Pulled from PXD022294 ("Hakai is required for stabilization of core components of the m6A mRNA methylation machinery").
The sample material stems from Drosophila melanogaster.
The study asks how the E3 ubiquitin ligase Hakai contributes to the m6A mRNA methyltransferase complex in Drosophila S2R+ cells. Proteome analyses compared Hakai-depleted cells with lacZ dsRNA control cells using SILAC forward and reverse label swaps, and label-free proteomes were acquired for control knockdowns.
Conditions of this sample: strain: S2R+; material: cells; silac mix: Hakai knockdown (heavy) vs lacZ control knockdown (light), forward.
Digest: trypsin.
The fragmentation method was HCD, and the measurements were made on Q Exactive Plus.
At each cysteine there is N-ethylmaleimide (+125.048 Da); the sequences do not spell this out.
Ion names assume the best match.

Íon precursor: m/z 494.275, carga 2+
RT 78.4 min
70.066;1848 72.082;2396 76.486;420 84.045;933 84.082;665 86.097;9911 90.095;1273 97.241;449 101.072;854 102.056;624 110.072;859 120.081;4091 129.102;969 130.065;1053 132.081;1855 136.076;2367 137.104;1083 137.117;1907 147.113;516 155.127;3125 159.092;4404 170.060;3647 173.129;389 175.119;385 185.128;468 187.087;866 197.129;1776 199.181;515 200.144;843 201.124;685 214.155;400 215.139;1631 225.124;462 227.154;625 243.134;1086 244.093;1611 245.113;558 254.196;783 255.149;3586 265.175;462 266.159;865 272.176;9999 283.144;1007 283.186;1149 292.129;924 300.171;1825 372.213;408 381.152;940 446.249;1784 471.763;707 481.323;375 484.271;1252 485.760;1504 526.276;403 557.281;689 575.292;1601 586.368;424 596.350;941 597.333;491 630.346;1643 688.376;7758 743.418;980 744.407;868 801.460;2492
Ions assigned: 155.127 (y1 +K(+8)), 283.186 (y2 +Q), 446.249 (y3 +Y), 575.292 (y4 +E), 688.376 (y5 +I), 801.460 (y6 +I), 300.171 (b2 +WI), 137.117 (y1-H2O), 265.175 (y2-H2O), 266.159 (y2-NH3), 557.281 (y4-H2O), 272.176 (a2), 485.760 (precursor-NH3²⁺), 215.139 (int(IE-CO)), 225.124 (int(IE-H2O)), 243.134 (int(IE)), 292.129 (int(YQ)), 84.045 (Imm-E-H2O), 86.097 (Imm-L/I), 101.072 (Imm-Q), 102.056 (Imm-E), 136.076 (Imm-Y), 159.092 (Imm-W)
Interpretation: WIIEYQK(+8)
Estimated probability: 99%
Elemental formula: C42[13C]6H70N8[15N]2O12 | Calculated monoisotopic mass: 986.5317 Da | Explained intensity: 56% | Cleavages seen: 6 of 6 | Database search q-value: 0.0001 | Protein: Adenylyl cyclase-associated protein (capt, Q9VPX6) | Residues: 637-643